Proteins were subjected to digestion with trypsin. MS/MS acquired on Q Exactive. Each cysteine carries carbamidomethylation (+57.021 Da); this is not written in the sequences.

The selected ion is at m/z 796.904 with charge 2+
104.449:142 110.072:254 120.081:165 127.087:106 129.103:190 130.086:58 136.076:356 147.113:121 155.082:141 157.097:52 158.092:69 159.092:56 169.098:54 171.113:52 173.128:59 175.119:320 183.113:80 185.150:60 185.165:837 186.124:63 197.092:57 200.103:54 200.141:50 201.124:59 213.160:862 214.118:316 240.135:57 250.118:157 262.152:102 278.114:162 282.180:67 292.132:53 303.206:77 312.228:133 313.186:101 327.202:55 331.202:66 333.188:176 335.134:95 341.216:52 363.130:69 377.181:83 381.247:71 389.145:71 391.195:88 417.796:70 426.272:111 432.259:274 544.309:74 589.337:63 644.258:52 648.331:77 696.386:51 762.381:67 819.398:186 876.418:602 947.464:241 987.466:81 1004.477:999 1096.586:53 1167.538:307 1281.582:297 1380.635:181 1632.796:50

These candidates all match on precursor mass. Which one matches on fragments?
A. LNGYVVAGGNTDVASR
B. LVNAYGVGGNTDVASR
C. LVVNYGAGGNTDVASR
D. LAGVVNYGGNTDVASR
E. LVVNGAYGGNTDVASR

LVVNYGAGGNTDVASR, candidate C. Count of matched b and y ions: 9 for A, 11 for B, 16 for C, 9 for D and 14 for E.

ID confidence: 99%
Assignments: y1+ (175.119), y2+ (262.152), y3+ (333.188), y4+ (432.259), y6+ (648.331), y7+ (762.381), y8+ (819.398), y9+ (876.418), y10+ (947.464), y11+ (1004.477), y12+ (1167.538), y13+ (1281.582), b2+ (213.160), b3+ (312.228), b4+ (426.272), b5+ (589.337), y1-NH3+ (158.092), a2+ (185.165), int VA (171.113), int VN-CO (186.124), int VN (214.118), int NY-CO (250.118), int NY (278.114), int YGA (292.132), int VVN (313.186), int NYG (335.134), int VNY (377.181), imm. Y (136.076)